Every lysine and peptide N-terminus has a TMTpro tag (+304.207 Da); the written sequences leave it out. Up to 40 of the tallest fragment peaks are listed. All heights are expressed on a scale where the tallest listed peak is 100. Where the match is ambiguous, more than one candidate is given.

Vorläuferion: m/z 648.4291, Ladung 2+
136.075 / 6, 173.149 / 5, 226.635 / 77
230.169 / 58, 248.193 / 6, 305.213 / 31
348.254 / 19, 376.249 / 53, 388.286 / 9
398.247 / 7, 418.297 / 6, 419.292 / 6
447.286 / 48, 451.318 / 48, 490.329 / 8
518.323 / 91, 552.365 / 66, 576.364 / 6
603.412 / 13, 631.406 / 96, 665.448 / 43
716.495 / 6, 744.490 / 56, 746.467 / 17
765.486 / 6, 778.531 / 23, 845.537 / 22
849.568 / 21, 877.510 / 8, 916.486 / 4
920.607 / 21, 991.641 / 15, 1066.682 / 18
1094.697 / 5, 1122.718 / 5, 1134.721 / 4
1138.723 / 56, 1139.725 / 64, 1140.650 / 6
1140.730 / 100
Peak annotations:
  451.32 y1
  552.37 y2
  665.45 y3
  778.53 y4
  849.57 y5
  920.61 y6
  376.25 b1
  447.29 b2
  518.32 b3
  631.41 b4
  744.49 b5
  845.54 b6
  348.25 a1
  419.29 a2
  490.33 a3
  603.41 a4
  716.50 a5
  305.21 intact tag
Possible sequences: {"AAALLTK": "high"}
Elemental formula: C47[13C]14H108N10[15N]4O15
Share of listed intensity explained: 58%
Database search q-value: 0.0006
Source protein: UBX domain-containing protein 4 (Ubxn4, Q8VCH8)
Protein positions: 293-299
Species: Mus musculus

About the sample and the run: Derived from Mus musculus. The study examines age-related changes in protein solubility (the insoluble proteome) in mouse tibialis anterior muscle. Soluble and insoluble tissue fractions from mice of different ages were labelled with 18-plex TMT, pooled, and fractionated before LC-MS/MS. The sample: material: tibialis anterior muscle; fraction: 30. The sample was digested using trypsin. Measured on Orbitrap Exploris 480 (HCD).